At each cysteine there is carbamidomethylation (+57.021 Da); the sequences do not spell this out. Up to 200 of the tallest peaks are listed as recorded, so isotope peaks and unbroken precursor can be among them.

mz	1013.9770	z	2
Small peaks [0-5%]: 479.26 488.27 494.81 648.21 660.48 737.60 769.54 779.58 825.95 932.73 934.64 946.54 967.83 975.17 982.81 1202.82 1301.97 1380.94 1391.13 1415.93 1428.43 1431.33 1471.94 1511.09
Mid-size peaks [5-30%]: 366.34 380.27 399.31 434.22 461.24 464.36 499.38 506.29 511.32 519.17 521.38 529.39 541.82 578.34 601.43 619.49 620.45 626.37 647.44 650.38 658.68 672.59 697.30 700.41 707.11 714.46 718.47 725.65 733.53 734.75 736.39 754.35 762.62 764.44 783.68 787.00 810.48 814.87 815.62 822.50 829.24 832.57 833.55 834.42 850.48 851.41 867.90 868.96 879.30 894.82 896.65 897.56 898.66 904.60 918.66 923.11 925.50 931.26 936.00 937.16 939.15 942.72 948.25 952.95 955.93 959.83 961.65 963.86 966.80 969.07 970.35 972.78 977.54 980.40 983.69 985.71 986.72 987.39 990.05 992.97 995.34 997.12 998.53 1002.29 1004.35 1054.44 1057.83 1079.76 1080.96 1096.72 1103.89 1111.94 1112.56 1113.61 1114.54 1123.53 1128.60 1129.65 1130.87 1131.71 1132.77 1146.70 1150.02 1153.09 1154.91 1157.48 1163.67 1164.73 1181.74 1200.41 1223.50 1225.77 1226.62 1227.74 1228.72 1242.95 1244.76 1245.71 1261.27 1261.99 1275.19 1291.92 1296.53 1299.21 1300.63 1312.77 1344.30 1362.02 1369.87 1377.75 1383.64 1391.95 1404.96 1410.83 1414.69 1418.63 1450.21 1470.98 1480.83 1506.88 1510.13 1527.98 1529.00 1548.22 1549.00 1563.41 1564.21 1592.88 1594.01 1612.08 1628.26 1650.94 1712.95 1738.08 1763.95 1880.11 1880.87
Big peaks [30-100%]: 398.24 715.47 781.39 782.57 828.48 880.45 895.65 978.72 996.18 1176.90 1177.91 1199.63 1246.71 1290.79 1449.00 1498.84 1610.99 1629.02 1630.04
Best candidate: [Delta:H(2)C(2)]-NSSTIDALSTMVMEGSMVK (90%)
Monoisotopic mass: 2025.9421 Da
Error: -1.3 ppm
Bonds covered: 14 of 18
Protein match: Glyceraldehyde-3-phosphate dehydrogenase 1 (gapA, P09124)
Position in protein: 290-308
Order not shown by the fragments: N1-S3, T4-I5, M17-V18
Ions assigned: 1199.63 is y11, 398.24 is b4-H2O, 781.39 is y7, 880.45 is y8, 828.48 is b8, 1246.71 is b12, 715.47 is b7, 1498.84 is y14, 1129.65 is b11-H2O, 1312.77 is y12, 1880.87 is b18, 998.53 is b10-H2O, 1112.56 is y10, 650.38 is y6, 511.32 is b5-H2O, 1377.75 is b13, 1506.88 is b14, 521.38 is y5, 1228.72 is b12-H2O, 1763.95 is b17-H2O, 1712.95 is y16, 697.30 is b7-H2O, 506.29 is y9++, 1650.94 is b16, 897.56 is b9-H2O, 1383.64 is y13, 464.36 is y4, 764.44 is y7-NH3, 898.66 is b9-H2O isotope, 529.39 is b5, 1480.83 is y14-H2O, 810.48 is b8-H2O, 626.37 is b6-H2O

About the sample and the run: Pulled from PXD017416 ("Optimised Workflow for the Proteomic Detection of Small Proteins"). This one is from Bacillus subtilis subsp. subtilis str. 168. Experimental condition: strain: 168 trp+; material: cells (intracellular proteins); extract: Lys-C digest; method: LTQ Orbitrap Elite, CID. Peptides were fragmented with CID. The fragment scans are low resolution (about ±0.5 m/z).